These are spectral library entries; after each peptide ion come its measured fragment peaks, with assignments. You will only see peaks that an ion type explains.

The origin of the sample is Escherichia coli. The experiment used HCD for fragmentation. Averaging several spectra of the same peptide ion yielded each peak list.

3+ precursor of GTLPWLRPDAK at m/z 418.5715
129.102 56 y1-H2O
130.086 25 y1-NH3
131.081 35 a2
141.066 18 b2-H2O
147.113 41 y1
159.076 26 b2
159.092 13 W immonium
183.149 10 internal LP-CO
187.144 17 internal TL-CO
200.139 11 y2-H2O
201.123 10 y2-NH3
211.144 5 internal LP
215.139 9 internal TL
218.150 85 y2
254.150 23 b3-H2O
256.144 26 internal PW-CO
284.140 21 internal PW
315.166 9 y3-H2O
328.187 17 y8³⁺
333.177 12 y3
430.231 8 y4
443.251 14 y7²⁺
482.272 8 internal LRPD
491.777 100 y8²⁺
548.319 11 y9²⁺
586.330 9 y5
699.414 44 y6
765.404 68 internal PWLRPD
885.494 53 y7
982.543 6 y8
Match confidence: 0.99

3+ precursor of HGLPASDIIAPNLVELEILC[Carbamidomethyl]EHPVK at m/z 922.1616
110.072 23 H immonium
129.103 11 y1-H2O
130.087 6 y1-NH3
147.113 13 y1
159.077 7 internal AS
184.109 6 internal PN-CO
195.088 25 b2
197.129 7 internal PV
212.103 50 internal PN
283.141 8 internal APN
290.162 21 b3-H2O
308.172 27 b3
325.187 34 internal PNL
343.234 23 y3
371.157 10 internal PASD
424.255 9 internal PNLV
452.749 12 b9²⁺
462.283 7 y4-H2O
480.293 13 y4
488.268 8 b10²⁺
553.299 12 internal PNLVE
593.815 6 b12²⁺
650.357 25 b13²⁺
678.320 27 b7
699.892 6 b14²⁺
763.411 7 a8
769.368 24 y6
791.405 43 b8
882.451 30 y7
904.491 37 b9
947.535 7 a10
975.527 100 b10
995.536 24 y8
1124.578 28 y9
1186.624 21 b12
1237.663 23 y10
1299.711 11 b13
1348.699 7 y11-H2O
1366.706 39 y11
1398.775 6 b14
1465.774 17 y12
1789.956 16 y15
Match confidence: 0.99

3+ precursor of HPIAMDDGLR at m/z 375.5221
171.113 5 internal GL
175.119 52 y1
183.149 9 internal PI-CO
185.129 4 internal IA
203.067 5 internal DD-CO
211.144 7 internal PI
231.061 7 internal DD
235.119 40 b2
247.074 5 internal MD
282.181 16 internal PIA
288.082 6 internal DDG
288.202 13 y2
328.200 5 y3-NH3
330.192 62 b3-H2O
345.224 96 y3
348.203 26 b3
391.245 10 a4
401.229 29 b4-H2O
419.240 100 b4
442.240 6 y4-H2O
443.221 5 y4-NH3
460.251 51 y4
532.271 9 b5-H2O
550.279 14 b5
557.267 22 y5-H2O
575.278 66 y5
647.296 8 b6-H2O
665.310 4 b6
688.309 4 y6-H2O
706.319 5 y6
Match confidence: 0.99